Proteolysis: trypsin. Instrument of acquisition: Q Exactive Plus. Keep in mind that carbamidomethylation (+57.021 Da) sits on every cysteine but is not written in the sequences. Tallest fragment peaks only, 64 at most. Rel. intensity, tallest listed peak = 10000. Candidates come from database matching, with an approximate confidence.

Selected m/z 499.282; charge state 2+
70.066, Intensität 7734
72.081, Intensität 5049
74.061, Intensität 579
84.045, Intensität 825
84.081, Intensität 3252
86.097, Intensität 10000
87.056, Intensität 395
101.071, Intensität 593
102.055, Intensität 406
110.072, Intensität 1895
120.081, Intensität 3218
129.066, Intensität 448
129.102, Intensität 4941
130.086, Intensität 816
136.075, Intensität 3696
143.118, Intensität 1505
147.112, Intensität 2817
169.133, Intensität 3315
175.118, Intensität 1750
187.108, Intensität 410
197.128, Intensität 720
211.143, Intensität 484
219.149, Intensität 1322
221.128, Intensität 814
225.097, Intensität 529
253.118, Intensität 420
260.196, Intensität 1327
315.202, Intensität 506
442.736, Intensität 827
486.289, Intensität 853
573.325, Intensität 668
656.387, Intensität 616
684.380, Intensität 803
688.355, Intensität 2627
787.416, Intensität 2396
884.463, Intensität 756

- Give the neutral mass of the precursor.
  From (m/z − 1.00728) × 2 we get 996.549 Da.

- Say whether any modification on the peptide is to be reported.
  No modification to report.

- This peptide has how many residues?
  The peptide has 9 residues.

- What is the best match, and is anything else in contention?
  1) IPVDSPELK: 0.99

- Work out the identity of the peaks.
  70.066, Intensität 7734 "imm. P"
72.081, Intensität 5049 "imm. V"
74.061, Intensität 579 "?"
84.045, Intensität 825 "imm. E-H2O"
84.081, Intensität 3252 "imm. K-NH3"
86.097, Intensität 10000 "imm. L/I"
87.056, Intensität 395 "?"
101.071, Intensität 593 "?"
102.055, Intensität 406 "imm. E"
110.072, Intensität 1895 "?"
120.081, Intensität 3218 "?"
129.066, Intensität 448 "?"
129.102, Intensität 4941 "y1-H2O"
130.086, Intensität 816 "y1-NH3"
136.075, Intensität 3696 "?"
143.118, Intensität 1505 "?"
147.112, Intensität 2817 "y1"
169.133, Intensität 3315 "internal-PV-CO"
175.118, Intensität 1750 "?"
187.108, Intensität 410 "?"
197.128, Intensität 720 "internal-PV"
211.143, Intensität 484 "b2"
219.149, Intensität 1322 "?"
221.128, Intensität 814 "?"
225.097, Intensität 529 "?"
253.118, Intensität 420 "?"
260.196, Intensität 1327 "y2"
315.202, Intensität 506 "?"
442.736, Intensität 827 "y8^2+"
486.289, Intensität 853 "y4"
573.325, Intensität 668 "y5"
656.387, Intensität 616 "?"
684.380, Intensität 803 "?"
688.355, Intensität 2627 "y6"
787.416, Intensität 2396 "y7"
884.463, Intensität 756 "y8"

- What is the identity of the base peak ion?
  It is imm. L/I at m/z 86.097: the immonium ion of leucine or isoleucine.

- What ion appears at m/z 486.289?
  m/z 486.289, ion y4, the last 4 residues (PELK), charge 1+.